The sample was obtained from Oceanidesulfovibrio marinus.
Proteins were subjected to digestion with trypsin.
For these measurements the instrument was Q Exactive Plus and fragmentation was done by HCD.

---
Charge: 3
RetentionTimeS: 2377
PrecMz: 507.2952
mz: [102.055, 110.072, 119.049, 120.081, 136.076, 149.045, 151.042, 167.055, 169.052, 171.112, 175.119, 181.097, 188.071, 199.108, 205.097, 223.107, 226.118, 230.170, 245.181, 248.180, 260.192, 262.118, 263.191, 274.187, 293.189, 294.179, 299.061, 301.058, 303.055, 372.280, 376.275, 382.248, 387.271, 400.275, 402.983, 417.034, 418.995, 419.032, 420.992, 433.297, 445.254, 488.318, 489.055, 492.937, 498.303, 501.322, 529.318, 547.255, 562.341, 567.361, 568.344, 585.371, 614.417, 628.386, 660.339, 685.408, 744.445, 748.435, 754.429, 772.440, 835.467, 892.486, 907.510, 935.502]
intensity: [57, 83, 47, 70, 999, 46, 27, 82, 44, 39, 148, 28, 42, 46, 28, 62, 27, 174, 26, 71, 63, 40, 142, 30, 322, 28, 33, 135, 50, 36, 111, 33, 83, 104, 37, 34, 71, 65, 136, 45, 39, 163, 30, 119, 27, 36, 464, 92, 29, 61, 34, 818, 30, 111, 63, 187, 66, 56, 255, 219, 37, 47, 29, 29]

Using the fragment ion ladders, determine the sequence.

Charge 3+ and m/z 507.2952 put the neutral mass of the precursor at 1518.864 Da.

y series, reading in from the C-terminus, initial value water plus a proton (19.018):
y1 175.119: +156.101 = R
y2 274.187: +99.068 = V
y3 387.271: +113.084 = L/I
y4 488.318: +101.047 = T
y5 585.371: +97.053 = P
y6 748.435: +163.064 = Y
y7 835.467: +87.032 = S
y8 892.486: +57.019 = G
Gap from the last y ion to MH+: 627.39 = an unassigned stretch

In the b series, reading runs from the N-terminus and begins at a proton (1.007):
b2 400.275: +399.268 = a gap that fits A + V, or G + L/I, after taking off the terminal +229.16 (order open)
b3 529.318: +129.043 = E
b4 628.386: +99.068 = V
b5 685.408: +57.022 = G
b6 772.440: +87.032 = S
b7 935.502: +163.062 = Y

What the steps support is <gap 399.268>EVGSYPTLVR; they leave the rest open. Any L could be I.

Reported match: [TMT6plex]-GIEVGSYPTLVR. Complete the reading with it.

Gap 399.268 -> [TMT6plex]-GI (399.268)
Peptide mass: 1518.861 Da (calculated).

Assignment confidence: 0.99
Ions assigned: 102.055 imm E | 136.076 imm Y | 171.112 internal-PT-CO | 175.119 y1 | 181.097 internal-PT-H2O | 199.108 internal-PT | 230.170 tag ion | 274.187 y2 | 293.189 y5 2+ | 372.280 a2 | 387.271 y3 | 400.275 b2 | 488.318 y4 | 501.322 a3 | 529.318 b3 | 567.361 y5-H2O | 568.344 y5-NH3 | 585.371 y5 | 628.386 b4 | 685.408 b5 | 744.445 a6 | 748.435 y6 | 754.429 b6-H2O | 772.440 b6 | 835.467 y7 | 892.486 y8 | 907.510 a7 | 935.502 b7